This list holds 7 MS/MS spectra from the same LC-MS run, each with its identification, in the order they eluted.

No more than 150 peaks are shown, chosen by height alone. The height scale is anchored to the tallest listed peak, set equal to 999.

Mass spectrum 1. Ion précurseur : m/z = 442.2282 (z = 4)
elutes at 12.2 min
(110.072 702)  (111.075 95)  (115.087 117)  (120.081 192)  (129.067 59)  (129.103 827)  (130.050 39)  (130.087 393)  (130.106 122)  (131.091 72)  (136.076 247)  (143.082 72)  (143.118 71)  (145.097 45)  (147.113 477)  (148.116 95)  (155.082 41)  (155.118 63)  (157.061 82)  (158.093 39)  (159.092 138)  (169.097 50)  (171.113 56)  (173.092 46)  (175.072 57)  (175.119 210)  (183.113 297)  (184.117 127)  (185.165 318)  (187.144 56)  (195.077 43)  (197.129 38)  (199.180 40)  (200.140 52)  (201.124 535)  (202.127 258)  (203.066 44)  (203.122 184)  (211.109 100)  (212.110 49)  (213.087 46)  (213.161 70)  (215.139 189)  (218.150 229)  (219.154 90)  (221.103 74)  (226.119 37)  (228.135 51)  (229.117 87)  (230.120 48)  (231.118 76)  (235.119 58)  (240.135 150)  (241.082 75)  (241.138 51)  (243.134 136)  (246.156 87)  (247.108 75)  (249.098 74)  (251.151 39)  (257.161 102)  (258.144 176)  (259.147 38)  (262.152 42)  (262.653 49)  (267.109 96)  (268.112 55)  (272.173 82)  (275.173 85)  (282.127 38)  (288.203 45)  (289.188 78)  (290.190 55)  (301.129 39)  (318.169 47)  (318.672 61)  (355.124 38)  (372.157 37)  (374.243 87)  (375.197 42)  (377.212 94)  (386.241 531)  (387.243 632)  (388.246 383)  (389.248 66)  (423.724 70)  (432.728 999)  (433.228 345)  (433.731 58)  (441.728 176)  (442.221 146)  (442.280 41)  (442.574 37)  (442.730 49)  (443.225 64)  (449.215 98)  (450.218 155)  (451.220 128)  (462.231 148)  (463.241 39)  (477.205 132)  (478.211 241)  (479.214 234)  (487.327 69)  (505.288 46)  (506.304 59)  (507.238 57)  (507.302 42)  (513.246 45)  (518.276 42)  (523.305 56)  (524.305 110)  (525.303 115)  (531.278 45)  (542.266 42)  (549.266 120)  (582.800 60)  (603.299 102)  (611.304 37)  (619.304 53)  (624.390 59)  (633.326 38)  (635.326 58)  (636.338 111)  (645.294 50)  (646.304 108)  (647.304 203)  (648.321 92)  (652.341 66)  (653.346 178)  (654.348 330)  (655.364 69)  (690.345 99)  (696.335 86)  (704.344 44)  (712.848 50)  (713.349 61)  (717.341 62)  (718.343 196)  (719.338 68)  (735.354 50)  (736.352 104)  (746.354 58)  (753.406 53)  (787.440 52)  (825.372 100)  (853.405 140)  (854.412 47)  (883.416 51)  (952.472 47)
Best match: VLEENQEHYHIVQK (near certain)
Peak labels:
- y1-18, 129.10
- immonium H, 110.07
- y1, 147.11
- y1-17, 130.09
- a2, 185.17
- immonium Y, 136.08
- y2-17, 258.14
- y1-18 13C, 130.11
- y2-18, 257.16
- b7-17, 825.37
- immonium H 13C, 111.08
- y1 13C, 148.12
- y10^2+, 648.32
- y3, 374.24
- b6-17, 696.34
- y2, 275.17
- y1-17 13C, 131.09
- b2, 213.16
- y4, 487.33
- b6, 713.35
- y9-17^2+, 582.80
- y5, 624.39
- b12^2+, 746.35
- y6, 787.44
- y11^2+, 712.85
- y11-17^2+, 704.34
- y8-18^2+, 518.28
- y2-17 13C, 259.15

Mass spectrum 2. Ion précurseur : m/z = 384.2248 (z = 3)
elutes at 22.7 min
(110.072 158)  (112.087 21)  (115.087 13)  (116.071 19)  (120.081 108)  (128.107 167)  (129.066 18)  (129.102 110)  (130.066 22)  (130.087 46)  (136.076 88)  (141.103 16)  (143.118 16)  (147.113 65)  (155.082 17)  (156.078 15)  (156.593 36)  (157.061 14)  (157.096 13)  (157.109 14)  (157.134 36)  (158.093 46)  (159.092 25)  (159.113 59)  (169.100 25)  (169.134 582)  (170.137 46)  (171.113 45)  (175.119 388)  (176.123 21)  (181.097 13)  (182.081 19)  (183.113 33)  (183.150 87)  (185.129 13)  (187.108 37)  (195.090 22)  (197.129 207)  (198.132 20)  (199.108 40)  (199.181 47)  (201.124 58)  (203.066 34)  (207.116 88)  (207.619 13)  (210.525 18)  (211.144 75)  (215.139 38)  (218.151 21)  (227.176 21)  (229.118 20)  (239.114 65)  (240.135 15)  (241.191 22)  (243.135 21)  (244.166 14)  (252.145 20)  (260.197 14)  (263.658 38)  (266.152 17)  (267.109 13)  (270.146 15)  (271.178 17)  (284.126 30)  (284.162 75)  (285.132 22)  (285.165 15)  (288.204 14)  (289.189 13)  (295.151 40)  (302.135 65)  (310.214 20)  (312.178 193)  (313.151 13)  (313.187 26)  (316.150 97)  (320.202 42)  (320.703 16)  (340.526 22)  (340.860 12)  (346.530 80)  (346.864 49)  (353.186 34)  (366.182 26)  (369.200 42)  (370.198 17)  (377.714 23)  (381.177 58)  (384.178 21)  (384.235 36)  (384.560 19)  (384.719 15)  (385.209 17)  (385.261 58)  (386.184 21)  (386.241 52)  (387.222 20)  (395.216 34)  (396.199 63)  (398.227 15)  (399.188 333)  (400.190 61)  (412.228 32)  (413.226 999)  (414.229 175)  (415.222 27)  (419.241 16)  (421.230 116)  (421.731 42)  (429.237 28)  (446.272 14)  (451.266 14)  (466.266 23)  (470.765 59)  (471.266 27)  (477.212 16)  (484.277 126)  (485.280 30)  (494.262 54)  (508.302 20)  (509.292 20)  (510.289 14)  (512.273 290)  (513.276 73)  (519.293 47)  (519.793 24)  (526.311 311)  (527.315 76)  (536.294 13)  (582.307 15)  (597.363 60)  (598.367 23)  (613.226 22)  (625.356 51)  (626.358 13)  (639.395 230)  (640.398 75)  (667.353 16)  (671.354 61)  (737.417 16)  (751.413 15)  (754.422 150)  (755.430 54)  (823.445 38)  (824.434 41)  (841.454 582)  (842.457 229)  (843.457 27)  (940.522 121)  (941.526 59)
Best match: LPVFNKSAFK (very likely)
Peak labels:
- y7, 841.45
- y7 13C, 842.46
- y8, 940.52
- y7^2+, 421.23
- y1-18, 129.10
- immonium F, 120.08
- a2, 183.15
- y9^3+, 346.53
- b2, 211.14
- y1, 147.11
- y8 13C, 941.53
- y8^2+, 470.77
- b9-17^2+, 494.26
- y9^3+ 13C, 346.86
- y9^2+, 519.29
- y1-17, 130.09
- y7^2+ 13C, 421.73
- y7-17, 824.43
- y7-18, 823.45
- y3^2+, 183.11
- y7-18^2+, 412.23
- y8^2+ 13C, 471.27
- y7 13C2, 843.46
- y9^2+ 13C, 519.79
- b3, 310.21

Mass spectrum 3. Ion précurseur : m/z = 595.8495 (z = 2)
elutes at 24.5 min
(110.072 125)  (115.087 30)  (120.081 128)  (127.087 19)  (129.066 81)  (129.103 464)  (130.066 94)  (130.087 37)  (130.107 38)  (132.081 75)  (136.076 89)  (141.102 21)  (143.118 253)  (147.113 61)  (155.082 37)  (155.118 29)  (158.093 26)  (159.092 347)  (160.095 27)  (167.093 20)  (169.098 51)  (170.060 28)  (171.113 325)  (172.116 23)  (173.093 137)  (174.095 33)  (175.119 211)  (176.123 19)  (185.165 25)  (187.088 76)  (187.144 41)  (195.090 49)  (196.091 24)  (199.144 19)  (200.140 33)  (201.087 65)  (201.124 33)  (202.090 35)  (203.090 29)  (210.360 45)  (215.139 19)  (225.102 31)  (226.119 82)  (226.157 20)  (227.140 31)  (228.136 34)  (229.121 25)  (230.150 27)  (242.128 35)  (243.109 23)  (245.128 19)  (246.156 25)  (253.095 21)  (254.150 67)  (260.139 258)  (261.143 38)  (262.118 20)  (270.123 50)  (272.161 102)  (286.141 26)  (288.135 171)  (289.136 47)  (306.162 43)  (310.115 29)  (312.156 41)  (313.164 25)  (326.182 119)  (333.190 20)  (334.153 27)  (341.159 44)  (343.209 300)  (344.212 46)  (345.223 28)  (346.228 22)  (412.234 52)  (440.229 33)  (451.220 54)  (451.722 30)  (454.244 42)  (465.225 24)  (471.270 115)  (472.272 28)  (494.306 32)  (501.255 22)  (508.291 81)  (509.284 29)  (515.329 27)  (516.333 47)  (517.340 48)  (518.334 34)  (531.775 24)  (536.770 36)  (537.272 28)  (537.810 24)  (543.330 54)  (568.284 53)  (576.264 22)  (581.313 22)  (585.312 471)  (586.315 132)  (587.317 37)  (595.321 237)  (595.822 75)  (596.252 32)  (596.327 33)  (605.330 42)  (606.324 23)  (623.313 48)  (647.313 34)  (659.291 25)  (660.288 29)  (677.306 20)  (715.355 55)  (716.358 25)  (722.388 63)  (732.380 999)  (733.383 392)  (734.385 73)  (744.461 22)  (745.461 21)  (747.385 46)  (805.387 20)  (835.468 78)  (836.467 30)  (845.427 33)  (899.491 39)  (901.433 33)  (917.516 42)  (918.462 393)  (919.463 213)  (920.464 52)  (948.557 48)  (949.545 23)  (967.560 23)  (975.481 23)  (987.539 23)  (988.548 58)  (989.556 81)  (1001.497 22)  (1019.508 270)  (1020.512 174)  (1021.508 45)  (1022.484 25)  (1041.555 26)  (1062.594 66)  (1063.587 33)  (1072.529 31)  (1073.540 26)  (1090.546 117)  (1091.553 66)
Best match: KNILVDYGLR (very likely)
Peak labels:
- y1, 175.12
- immonium Y, 136.08
- b2-17, 226.12
- y4, 508.29
- y7, 835.47
- y9, 1062.59
- y6, 722.39
- y8, 948.56
- y5, 623.31
- y5^2+, 312.16
- y7 13C, 836.47
- y3, 345.22
- y1-17, 158.09
- y1 13C, 176.12

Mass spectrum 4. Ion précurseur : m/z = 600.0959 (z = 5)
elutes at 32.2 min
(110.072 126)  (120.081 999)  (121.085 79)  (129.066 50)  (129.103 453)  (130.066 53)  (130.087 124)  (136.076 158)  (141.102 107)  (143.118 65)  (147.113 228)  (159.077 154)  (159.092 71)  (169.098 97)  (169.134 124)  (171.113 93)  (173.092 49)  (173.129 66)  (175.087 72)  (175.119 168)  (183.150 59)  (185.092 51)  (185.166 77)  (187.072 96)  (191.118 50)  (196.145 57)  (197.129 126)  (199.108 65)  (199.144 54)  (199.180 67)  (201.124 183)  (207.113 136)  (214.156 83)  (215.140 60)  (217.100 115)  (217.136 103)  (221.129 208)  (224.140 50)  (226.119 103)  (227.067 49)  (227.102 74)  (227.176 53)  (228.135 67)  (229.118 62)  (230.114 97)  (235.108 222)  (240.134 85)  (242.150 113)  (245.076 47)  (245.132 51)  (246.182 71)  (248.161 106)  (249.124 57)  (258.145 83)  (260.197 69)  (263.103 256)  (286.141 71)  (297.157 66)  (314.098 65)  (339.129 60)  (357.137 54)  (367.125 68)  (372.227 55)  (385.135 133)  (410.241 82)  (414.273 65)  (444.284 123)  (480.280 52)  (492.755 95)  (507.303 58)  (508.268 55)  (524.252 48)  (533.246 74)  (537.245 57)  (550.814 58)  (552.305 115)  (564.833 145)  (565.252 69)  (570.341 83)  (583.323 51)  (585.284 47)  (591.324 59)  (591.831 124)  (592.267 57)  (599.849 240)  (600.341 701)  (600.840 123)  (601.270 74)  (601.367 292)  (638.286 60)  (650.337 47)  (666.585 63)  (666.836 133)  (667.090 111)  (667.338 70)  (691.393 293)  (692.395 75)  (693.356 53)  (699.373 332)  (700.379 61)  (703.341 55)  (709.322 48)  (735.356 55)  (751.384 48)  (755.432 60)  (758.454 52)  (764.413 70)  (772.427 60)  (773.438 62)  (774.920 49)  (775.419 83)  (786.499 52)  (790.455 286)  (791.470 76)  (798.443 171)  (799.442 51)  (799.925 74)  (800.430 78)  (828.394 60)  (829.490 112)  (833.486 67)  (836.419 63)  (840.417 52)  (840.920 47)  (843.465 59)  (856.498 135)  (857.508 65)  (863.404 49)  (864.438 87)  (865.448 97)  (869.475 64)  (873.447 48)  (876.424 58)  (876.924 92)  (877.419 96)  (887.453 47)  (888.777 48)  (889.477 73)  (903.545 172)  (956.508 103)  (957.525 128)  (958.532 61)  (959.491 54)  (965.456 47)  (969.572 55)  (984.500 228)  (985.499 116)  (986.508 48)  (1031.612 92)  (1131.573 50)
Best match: FDAPEDSHLEKEPLEKFPDDVNPVTK (very likely)
Peak labels:
- immonium F, 120.08
- y1-18, 129.10
- b2, 263.10
- y1, 147.11
- y9, 984.50
- a2, 235.11
- immonium H, 110.07
- y1-17, 130.09
- y4, 444.28
- y9 13C, 985.50
- y2, 248.16
- y9^2+, 492.76
- y15^2+, 864.44
- internal VNPV, 410.24
- immonium F 13C, 121.09
- y14^2+ 13C, 800.43
- y14^2+, 799.93
- y7, 772.43
- y10, 1131.57
- y9 13C2, 986.51
- y8, 887.45

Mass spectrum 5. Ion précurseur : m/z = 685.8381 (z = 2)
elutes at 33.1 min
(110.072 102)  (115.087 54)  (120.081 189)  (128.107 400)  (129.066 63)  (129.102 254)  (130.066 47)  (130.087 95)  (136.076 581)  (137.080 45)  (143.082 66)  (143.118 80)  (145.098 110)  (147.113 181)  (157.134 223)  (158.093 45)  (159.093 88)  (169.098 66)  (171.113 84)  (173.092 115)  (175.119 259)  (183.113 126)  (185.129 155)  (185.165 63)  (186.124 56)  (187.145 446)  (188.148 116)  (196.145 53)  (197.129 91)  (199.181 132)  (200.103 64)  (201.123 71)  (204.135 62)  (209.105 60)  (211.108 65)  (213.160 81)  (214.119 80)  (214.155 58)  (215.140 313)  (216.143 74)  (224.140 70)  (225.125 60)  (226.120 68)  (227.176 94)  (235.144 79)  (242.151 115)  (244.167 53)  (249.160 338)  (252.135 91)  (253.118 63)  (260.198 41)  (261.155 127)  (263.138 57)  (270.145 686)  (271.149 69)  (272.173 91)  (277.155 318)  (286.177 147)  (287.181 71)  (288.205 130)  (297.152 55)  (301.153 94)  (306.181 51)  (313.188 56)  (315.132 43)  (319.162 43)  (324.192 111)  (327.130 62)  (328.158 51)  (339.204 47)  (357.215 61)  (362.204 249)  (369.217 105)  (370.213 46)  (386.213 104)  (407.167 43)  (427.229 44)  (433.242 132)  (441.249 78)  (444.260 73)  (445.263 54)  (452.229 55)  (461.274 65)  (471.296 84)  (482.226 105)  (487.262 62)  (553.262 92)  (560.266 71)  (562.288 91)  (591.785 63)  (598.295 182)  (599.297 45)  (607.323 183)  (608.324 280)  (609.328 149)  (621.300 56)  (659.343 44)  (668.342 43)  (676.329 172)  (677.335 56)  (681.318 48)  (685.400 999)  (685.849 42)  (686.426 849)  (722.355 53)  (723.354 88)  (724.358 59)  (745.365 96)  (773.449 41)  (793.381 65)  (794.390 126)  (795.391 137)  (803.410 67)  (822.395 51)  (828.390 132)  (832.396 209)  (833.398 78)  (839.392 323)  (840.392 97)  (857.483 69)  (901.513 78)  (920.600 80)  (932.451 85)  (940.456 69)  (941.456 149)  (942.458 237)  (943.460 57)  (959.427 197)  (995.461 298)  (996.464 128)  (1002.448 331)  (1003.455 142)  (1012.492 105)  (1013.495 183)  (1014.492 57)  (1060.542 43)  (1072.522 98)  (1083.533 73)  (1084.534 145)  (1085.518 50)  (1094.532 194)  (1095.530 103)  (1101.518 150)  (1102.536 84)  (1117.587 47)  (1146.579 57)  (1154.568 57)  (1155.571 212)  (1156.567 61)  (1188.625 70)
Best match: IYVYSFPDNPR (very likely)
Peak labels:
- immonium Y, 136.08
- a2, 249.16
- b2, 277.16
- y8, 995.46
- y1, 175.12
- y7, 832.40
- y9, 1094.53
- immonium F, 120.08
- y5, 598.30
- y8 13C, 996.46
- y3, 386.21
- y9 13C, 1095.53
- y6, 745.37
- y2, 272.17
- y7 13C, 833.40
- internal PDN, 327.13
- y1-17, 158.09
- y5 13C, 599.30
- immonium Y 13C, 137.08
Probable co-eluting peptide: TAQIMFQAYGDK (2+), giving y1 147.11, b2 173.09, b3 301.15, y3 319.16, y4 482.23, y5 553.26, y6 681.32, y7 828.39, y8 959.43, y9 1072.52

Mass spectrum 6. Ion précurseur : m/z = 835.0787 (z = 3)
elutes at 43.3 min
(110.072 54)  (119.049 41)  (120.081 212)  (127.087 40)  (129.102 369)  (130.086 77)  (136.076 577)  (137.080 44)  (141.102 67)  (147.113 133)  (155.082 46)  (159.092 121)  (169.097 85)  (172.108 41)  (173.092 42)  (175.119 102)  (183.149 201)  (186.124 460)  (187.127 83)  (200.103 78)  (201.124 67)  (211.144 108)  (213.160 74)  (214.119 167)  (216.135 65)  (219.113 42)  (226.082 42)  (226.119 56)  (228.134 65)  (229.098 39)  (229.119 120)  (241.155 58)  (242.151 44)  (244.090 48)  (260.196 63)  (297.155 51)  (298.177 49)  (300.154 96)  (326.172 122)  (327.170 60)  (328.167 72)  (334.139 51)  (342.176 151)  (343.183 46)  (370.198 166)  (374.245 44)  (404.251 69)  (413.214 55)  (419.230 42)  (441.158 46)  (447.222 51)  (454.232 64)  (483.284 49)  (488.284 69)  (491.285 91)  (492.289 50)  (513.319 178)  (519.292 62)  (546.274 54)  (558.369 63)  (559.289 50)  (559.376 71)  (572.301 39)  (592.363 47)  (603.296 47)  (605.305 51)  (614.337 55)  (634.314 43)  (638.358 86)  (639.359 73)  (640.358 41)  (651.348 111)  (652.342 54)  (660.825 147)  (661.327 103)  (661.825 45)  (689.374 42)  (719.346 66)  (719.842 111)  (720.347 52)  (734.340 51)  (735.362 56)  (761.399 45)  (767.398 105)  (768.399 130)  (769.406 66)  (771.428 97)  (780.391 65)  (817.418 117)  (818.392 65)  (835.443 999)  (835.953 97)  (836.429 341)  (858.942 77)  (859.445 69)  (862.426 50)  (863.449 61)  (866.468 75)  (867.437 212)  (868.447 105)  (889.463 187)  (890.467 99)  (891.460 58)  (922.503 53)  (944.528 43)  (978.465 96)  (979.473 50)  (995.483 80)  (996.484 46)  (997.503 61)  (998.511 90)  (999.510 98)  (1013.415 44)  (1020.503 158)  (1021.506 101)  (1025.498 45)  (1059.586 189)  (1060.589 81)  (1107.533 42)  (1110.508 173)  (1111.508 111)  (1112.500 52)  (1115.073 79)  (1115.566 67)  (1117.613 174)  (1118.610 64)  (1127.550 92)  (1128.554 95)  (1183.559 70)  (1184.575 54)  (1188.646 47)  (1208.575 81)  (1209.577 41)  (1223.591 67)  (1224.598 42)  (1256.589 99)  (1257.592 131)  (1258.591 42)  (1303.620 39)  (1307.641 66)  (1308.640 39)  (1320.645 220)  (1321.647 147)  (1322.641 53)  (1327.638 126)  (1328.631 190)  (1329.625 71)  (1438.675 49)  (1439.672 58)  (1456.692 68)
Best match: SAKPMVFAGMYPLDQSEYNNLK (very likely)
Peak labels:
- immonium Y, 136.08
- y1-18, 129.10
- y11, 1320.65
- immonium F, 120.08
- b9, 889.46
- y9, 1110.51
- b10, 1020.50
- y11^2+, 660.83
- y11 13C, 1321.65
- y1, 147.11
- internal PLD, 326.17
- y5, 651.35
- y9 13C, 1111.51
- y11^2+ 13C, 661.33
- b10 13C, 1021.51
- b9 13C, 890.47
- y8-17, 978.47
- y8, 995.48
- y1-17, 130.09
- internal PMV, 328.17
- b11, 1183.56
- y4, 488.28
- y10, 1223.59
- y6, 780.39
- internal PLDQ, 454.23
- y2, 260.20
- b6, 614.34
- internal PMVFA, 546.27
- y11 13C2, 1322.64
- y8-17 13C, 979.47
- y10-18^2+, 603.30
- y8 13C, 996.48
- b7, 761.40
- y11^2+ 13C2, 661.83
- y3, 374.25
- immonium Y 13C, 137.08
- y5-17, 634.31
- y10 13C, 1224.60
- y11-17, 1303.62
Probable co-eluting peptide: NVQAEEMVEFSSGLK (2+), giving b2 214.12, b3 342.18, y4 404.25, b4 413.21, y5 491.29, y7 767.40, y8 866.47, y9 997.50

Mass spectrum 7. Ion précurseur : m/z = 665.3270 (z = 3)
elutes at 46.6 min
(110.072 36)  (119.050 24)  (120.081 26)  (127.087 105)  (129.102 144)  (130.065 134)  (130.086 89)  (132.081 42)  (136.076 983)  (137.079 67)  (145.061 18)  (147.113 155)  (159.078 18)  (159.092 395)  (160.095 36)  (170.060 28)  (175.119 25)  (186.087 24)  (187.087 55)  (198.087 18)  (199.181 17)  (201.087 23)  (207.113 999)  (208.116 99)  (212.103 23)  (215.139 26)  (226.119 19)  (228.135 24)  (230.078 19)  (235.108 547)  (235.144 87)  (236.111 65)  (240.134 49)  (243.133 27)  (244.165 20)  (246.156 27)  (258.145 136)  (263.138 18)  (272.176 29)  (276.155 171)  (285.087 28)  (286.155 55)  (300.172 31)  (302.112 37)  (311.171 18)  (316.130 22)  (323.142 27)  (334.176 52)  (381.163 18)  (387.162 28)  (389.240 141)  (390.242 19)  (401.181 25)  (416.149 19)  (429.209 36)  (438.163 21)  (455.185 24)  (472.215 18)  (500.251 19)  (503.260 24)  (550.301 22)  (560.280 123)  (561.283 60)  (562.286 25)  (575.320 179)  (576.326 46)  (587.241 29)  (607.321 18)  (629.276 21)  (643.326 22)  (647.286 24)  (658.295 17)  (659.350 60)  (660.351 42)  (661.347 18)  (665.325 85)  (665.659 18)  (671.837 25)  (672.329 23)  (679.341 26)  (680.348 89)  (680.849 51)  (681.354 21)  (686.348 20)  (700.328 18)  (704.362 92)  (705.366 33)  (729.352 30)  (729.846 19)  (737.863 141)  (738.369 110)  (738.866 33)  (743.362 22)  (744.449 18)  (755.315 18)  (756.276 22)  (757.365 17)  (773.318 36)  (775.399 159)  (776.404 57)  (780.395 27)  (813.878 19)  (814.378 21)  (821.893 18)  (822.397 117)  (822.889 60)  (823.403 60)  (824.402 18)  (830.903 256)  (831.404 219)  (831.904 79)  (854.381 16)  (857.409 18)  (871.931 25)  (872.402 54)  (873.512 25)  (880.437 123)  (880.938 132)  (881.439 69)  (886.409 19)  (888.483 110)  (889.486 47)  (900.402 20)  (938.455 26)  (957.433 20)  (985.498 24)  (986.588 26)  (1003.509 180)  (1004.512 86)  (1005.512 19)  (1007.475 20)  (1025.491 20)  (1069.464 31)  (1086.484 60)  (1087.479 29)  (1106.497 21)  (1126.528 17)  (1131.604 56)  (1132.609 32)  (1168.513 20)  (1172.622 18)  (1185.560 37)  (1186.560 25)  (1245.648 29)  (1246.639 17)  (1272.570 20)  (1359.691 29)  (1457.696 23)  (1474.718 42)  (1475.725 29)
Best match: AYVWDNNKDLAEWLEK (near certain)
Peak labels:
- a2, 207.11
- immonium Y, 136.08
- b2, 235.11
- immonium W, 159.09
- y13^2+, 830.90
- y13^2+ 13C, 831.40
- y8, 1003.51
- y4, 575.32
- y2, 276.16
- y6, 775.40
- y1, 147.11
- y1-18, 129.10
- y3, 389.24
- y12^2+, 737.86
- y2-18, 258.15
- y14^2+ 13C, 880.94
- y14^2+, 880.44
- y12^2+ 13C, 738.37
- y7, 888.48
- a2 13C, 208.12
- y5, 704.36
- y11^2+, 680.35
- y1-17, 130.09
- internal YV-28, 235.14
- y8 13C, 1004.51
- precursor^3+, 665.33
- y13^2+ 13C2, 831.90
- y14^2+ 13C2, 881.44
- immonium Y 13C, 137.08
- b2 13C, 236.11
- y6 13C, 776.40
- y9, 1131.60
- internal VW, 286.16
- b3, 334.18
- y11^2+ 13C, 680.85
- y7 13C, 889.49
- y4 13C, 576.33
- y12, 1474.72
- internal WD, 302.11
- immonium W 13C, 160.10
- y12^2+ 13C2, 738.87
- y5 13C, 705.37
- y9 13C, 1132.61
- internal WL, 300.17
- y12-17^2+, 729.35
- internal WL-28, 272.18
- y11, 1359.69
- y10, 1245.65
- y12 13C, 1475.73
- internal LE, 243.13
- internal LE-28, 215.14
- y14-17^2+, 871.93
- y11-17^2+, 671.84
- internal VWD, 401.18
- y8-18, 985.50
- y12-17, 1457.70
- internal AE, 201.09
- internal EW, 316.13
- y11^2+ 13C2, 681.35
- b9, 1106.50
- y5-18, 686.35
- y3 13C, 390.24
- internal LAEW, 500.25
- internal DN, 230.08
- y8 13C2, 1005.51
- y13-18^2+, 821.89
- internal DNNK, 472.22
- precursor^3+ 13C, 665.66
- internal YV, 263.14

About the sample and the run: Organism of origin: Homo sapiens. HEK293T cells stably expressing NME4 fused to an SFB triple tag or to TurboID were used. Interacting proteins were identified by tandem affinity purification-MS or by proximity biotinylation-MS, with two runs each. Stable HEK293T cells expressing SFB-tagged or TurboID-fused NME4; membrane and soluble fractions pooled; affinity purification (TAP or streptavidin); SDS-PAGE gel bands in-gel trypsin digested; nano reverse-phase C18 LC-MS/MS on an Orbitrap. Peptides were generated by digestion with trypsin. Measured on Q Exactive HF (HCD).